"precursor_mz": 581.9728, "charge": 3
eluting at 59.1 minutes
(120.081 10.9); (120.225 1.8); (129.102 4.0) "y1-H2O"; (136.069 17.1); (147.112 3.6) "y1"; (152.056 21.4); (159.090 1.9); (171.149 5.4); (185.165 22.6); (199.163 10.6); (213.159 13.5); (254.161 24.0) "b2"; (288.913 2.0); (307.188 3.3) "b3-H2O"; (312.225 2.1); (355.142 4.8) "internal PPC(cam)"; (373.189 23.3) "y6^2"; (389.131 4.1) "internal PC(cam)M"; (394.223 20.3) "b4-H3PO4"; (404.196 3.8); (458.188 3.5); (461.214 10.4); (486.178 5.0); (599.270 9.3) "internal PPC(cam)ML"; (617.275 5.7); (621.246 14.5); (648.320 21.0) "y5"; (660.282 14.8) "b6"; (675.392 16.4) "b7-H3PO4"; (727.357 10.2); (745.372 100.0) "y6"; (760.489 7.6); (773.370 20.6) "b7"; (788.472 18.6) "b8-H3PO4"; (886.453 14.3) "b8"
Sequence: RPAS(ph)PALLLPPC(cam)MLK
P(correct): 99%
Other candidates: none in contention
Formula: C75H131N20O21PS2 | Cleavages seen: 7 of 14 | Protein match: Transcription factor IIIB 50 kDa subunit (BRF2, Q9HAW0) | Protein positions: 350-364 | Order taken from the database: R1-P2, A3-A6, P11-L14

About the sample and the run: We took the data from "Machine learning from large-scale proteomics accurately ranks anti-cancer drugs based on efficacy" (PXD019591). This one is from Homo sapiens. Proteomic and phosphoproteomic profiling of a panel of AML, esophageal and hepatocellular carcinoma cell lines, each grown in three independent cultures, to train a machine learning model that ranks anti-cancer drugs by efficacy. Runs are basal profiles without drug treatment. Experimental condition: material: cancer cell line. The peptides come from proteins digested with trypsin. Analysis was carried out on Q Exactive Plus.